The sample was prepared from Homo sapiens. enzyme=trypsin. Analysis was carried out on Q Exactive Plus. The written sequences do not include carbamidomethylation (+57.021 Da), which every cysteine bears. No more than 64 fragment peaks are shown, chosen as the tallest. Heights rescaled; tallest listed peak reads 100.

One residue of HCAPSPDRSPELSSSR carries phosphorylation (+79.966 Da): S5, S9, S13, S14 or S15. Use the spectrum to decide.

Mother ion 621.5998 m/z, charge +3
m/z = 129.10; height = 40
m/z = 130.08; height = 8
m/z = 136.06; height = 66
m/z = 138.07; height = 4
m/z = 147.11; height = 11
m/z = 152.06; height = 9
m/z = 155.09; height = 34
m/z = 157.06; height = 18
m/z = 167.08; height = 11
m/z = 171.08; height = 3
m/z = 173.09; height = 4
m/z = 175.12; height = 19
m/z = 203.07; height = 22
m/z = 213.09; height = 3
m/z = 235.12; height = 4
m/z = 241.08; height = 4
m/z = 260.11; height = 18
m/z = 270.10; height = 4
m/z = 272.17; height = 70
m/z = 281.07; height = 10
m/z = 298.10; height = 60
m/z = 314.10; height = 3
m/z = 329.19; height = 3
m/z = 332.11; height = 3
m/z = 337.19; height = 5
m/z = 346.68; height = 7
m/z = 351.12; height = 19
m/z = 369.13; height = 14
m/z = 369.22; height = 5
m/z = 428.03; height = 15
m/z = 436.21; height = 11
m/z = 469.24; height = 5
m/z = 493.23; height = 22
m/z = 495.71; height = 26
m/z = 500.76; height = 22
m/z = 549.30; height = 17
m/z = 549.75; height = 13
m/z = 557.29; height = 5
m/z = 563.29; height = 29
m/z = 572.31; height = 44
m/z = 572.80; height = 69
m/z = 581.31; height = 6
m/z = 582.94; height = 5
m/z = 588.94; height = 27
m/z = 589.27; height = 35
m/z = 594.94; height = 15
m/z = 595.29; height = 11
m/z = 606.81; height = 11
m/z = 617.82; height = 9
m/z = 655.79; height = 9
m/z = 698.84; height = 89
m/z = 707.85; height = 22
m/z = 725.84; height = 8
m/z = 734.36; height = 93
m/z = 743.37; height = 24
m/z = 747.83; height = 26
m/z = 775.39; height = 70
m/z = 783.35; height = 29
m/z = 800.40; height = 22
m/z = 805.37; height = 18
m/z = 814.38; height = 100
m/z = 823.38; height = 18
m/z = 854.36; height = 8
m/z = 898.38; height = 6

Ion evidence (y9²⁺ at 549.75 and y11²⁺ at 655.79) fits S9, not S5. S9 accounts for y4 at 436.21, y5 at 549.30 and y7 at 775.39, which S13 cannot do. What is seen for y4 at 436.21, y5 at 549.30 and y7 at 775.39 fits S9 and does not fit S14. The peptide is HCAPSPDRS(+79.97)PELSSSR, with the modification on S9.

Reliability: firm, 99%
Assignments: 814.38 [y15-H3PO4²⁺], 734.36 [y14-H3PO4²⁺], 698.84 [y13-H3PO4²⁺], 775.39 [y7], 298.10 [b2], 589.27 [precursor-H3PO4³⁺ 13C], 783.35 [y14²⁺], 588.94 [precursor-H3PO4³⁺], 747.83 [y13²⁺], 495.71 [b9-H3PO4²⁺], 500.76 [y9-H3PO4²⁺], 351.12 [b3-H2O], 175.12 [y1], 549.30 [y5], 369.13 [b3], 549.75 [y9²⁺], 436.21 [y4], 606.81 [y11-H3PO4²⁺], 655.79 [y11²⁺], 854.36 [y15-H2O²⁺], 270.10 [a2], 213.09 [internal-PD]